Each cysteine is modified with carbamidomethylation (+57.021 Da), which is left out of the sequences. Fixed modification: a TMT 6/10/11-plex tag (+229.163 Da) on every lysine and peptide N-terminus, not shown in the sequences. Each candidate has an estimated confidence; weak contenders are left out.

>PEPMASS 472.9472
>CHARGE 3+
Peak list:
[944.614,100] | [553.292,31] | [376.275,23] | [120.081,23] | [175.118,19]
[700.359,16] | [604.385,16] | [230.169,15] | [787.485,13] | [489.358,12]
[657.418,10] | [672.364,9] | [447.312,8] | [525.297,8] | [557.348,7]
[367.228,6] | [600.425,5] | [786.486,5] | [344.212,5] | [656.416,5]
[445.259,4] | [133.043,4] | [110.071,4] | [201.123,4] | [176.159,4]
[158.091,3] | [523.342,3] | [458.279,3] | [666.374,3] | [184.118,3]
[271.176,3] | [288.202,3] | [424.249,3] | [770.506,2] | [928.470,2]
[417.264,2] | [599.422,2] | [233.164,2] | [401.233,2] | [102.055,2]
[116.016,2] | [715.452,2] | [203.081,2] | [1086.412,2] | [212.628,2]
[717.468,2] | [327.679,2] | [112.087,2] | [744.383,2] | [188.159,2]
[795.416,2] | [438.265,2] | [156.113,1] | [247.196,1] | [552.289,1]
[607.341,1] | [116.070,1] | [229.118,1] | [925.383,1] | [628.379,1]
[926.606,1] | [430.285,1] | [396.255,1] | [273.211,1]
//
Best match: HGEFIDLK, 99%
Modifications: only the fixed ones
Molecular formula: C60[13C]8H107N13[15N]2O17
Calculated mass: 1415.8178 Da
Mass error: +1.4 ppm
Matched intensity: 41%
Bonds covered: 7 of 7
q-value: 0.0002
Taxon: Nematostella vectensis
Neutral mass: 1415.820 Da
Order not shown by the fragments: none
Fragment ions:
mz,ion
102.055,imm. E
110.071,imm. H
120.081,imm. F
184.118,b(1) 2+
212.628,b(2) 2+
230.169,tag ion
367.228,b(1)
376.275,y(1)
396.255,a(2)
424.249,b(2)
489.358,y(2)
525.297,a(3)
553.292,b(3)
604.385,y(3)
672.364,a(4)
700.359,b(4)
717.468,y(4)
928.470,b(6)

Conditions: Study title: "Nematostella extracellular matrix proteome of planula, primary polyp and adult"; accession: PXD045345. The biological source of the sample is Nematostella vectensis. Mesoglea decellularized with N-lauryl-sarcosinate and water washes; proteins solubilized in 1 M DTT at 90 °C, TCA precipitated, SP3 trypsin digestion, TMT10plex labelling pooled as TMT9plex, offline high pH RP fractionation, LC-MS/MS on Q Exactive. Conditions of this sample: material: decellularized mesoglea (extracellular matrix). Proteins were subjected to digestion with trypsin. The measurements were made on Q Exactive.